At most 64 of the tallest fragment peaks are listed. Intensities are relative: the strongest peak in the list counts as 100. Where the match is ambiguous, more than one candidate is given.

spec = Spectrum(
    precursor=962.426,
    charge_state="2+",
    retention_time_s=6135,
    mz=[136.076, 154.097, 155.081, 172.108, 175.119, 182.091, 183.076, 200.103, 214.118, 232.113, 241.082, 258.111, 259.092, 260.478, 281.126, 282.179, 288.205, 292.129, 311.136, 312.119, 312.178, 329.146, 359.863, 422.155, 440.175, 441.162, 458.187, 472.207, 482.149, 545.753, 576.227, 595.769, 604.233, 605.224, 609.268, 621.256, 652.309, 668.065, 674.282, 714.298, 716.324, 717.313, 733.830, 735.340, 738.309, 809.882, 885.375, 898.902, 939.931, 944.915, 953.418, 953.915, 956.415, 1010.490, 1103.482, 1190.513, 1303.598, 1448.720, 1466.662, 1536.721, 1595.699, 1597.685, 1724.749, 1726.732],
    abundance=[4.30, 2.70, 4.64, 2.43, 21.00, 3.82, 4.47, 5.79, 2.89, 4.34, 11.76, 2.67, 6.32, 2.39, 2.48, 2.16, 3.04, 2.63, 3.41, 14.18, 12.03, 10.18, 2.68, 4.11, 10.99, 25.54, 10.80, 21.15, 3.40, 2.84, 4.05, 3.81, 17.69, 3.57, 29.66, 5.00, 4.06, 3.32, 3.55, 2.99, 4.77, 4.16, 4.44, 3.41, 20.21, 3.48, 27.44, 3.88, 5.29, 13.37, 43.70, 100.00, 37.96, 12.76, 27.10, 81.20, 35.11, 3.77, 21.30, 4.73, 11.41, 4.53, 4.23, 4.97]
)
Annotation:
136.076  imm(Y)
172.108  a(2)
175.119  y(1)
182.091  b(2)-H2O
183.076  b(2)-NH3
200.103  b(2)
241.082  internal EE-H2O
259.092  internal EE
311.136  b(3)-H2O
312.119  b(3)-NH3
312.178  y(2)
329.146  b(3)
422.155  internal EEY
440.175  b(4)-H2O
441.162  b(4)-NH3
458.187  b(4)
472.207  y(3)
609.268  y(4)
621.256  b(5)
652.309  y(10)^2
716.324  b(6)-H2O
717.313  b(6)-NH3
733.830  y(11)^2
738.309  y(5)
885.375  y(6)
953.418  parent-H2O^2
953.915  parent-NH3^2
956.415  y(7)
1103.482  y(8)
1190.513  y(9)
1303.598  y(10)
1466.662  y(11)
1595.699  y(12)
1724.749  y(13)
Likeliest peptide: QAEEYLSFAFEHC(+57.02)HR (99%)
PTMs: carbamidomethylation on C13
Elemental formula: C85H118N24O26S
Bonds covered: 13 of 14
Source protein: PCI domain-containing protein 2 (PCID2, Q5JVF3)
Protein's organism: Homo sapiens
Measured neutral mass: 1922.837 Da
Order not shown by the fragments: Q1-A2

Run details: The sample was prepared from Homo sapiens. The sample: material: peripheral blood mononuclear cell nuclear extract; treatment: none (nuclear proteome); extract: nuclear extract, FASP digest; method: label-free, SAX fractionation; fraction: SAX pH 4. Peptides were produced with trypsin as the protease. Fragmentation used: HCD.